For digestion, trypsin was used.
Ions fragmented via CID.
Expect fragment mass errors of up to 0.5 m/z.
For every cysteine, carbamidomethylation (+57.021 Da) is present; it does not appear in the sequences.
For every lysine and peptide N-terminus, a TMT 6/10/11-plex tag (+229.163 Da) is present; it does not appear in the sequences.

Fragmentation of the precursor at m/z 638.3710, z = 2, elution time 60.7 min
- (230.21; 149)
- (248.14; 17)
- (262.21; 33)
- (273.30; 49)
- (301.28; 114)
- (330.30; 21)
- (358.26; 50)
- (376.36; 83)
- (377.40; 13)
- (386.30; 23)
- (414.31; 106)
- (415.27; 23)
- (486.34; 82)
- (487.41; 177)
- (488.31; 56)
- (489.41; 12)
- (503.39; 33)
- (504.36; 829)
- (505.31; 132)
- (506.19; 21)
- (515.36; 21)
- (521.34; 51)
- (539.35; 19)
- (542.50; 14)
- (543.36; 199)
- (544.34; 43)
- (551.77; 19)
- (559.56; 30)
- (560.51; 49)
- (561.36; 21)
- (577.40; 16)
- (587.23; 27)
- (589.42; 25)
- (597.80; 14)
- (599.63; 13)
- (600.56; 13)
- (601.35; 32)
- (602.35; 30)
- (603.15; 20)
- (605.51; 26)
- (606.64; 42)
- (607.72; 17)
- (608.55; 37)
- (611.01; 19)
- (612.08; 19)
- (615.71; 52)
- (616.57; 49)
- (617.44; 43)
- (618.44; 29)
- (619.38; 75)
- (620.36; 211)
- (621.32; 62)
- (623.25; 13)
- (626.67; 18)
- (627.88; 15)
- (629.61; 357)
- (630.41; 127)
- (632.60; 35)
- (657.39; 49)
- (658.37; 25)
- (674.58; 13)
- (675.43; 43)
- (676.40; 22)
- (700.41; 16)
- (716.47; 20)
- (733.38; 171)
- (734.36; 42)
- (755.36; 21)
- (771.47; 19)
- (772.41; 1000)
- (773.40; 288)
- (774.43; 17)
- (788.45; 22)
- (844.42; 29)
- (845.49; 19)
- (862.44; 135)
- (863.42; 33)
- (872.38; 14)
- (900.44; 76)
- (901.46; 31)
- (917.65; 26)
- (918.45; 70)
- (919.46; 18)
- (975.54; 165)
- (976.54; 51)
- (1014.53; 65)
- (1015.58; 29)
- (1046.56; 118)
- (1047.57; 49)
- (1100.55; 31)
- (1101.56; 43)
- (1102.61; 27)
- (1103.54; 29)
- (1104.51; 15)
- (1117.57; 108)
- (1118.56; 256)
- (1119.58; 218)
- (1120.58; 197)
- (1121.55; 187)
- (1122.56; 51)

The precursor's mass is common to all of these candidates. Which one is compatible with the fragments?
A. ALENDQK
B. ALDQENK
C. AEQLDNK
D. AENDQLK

ALENDQK, option A. Tally of matched b and y ions: 13 for A, 9 for B, 6 for C and 8 for D.

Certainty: 99%
Ion assignments: y1+ 376.36; y2+ 504.36; y3+ 619.38; y4+ 733.38; y5+ 862.44; y6+ 975.54; b1+ 301.28; b2+ 414.31; b3+ 543.36; b4+ 657.39; b5+ 772.41; b6+ 900.44; y2-H2O+ 486.34; y2-NH3+ 487.41; y3-H2O+ 601.35; y4-NH3+ 716.47; y5-H2O+ 844.42; b5-NH3+ 755.36; a1+ 273.30; a2+ 386.30; a3+ 515.36; p-H2O++ 629.61; y1+ M+1 377.40; b2+ M+1 415.27; y2+ M+1 505.31; b3+ M+1 544.34; b4+ M+1 658.37; y4+ M+1 734.36; b5+ M+1 773.40; y5+ M+1 863.42; b6+ M+1 901.46; y6+ M+1 976.54